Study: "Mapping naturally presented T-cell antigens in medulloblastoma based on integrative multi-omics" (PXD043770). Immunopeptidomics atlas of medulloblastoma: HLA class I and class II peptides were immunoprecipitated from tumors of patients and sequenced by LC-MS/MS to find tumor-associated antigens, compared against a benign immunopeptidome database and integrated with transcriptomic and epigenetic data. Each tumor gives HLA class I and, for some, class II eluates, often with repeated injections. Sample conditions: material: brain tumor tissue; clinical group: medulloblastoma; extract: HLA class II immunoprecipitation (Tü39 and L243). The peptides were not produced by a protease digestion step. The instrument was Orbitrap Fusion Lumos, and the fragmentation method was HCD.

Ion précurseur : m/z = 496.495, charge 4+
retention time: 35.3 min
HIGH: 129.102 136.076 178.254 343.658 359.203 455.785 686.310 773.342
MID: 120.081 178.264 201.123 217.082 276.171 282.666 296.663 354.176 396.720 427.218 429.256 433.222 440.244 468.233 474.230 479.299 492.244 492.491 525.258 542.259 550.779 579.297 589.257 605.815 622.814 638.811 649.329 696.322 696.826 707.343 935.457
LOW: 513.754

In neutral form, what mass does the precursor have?
1981.951 Da, from (m/z − 1.00728) × 4.

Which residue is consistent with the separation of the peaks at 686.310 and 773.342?
The two peaks differ by 87.032; this matches serine (S), residue mass 87.032.

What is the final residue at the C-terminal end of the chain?
R (arginine).

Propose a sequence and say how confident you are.
RSGKYDLDFKSPDDPSR
Match probability: 99%

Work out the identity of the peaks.
| m/z | ion |
|---|---|
| 120.081 | F immonium |
| 136.076 | Y immonium |
| 276.171 | int FK |
| 296.663 | b5++ |
| 343.658 | y6++ |
| 354.176 | b6++ |
| 359.203 | y3 |
| 429.256 | b4 |
| 433.222 | b11+++ |
| 468.233 | b8++ |
| 474.230 | y4 |
| 542.259 | b14+++ |
| 589.257 | y5 |
| 605.815 | b10++ |
| 638.811 | y11++ |
| 649.329 | b11++ |
| 686.310 | y6 |
| 696.322 | y12++ |
| 696.826 | y12++ M+1 |
| 707.343 | b6 |
| 773.342 | y7 |
| 935.457 | b8 |

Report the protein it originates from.
Alpha-enolase (ENO1, P06733), residues 253 to 269.

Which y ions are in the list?
y3, y4, y5, y6, y7, y11 and y12.

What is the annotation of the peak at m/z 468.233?
The identity of the m/z 468.233 peak is b8++: the first 8 residues (RSGKYDLD), charge 2+.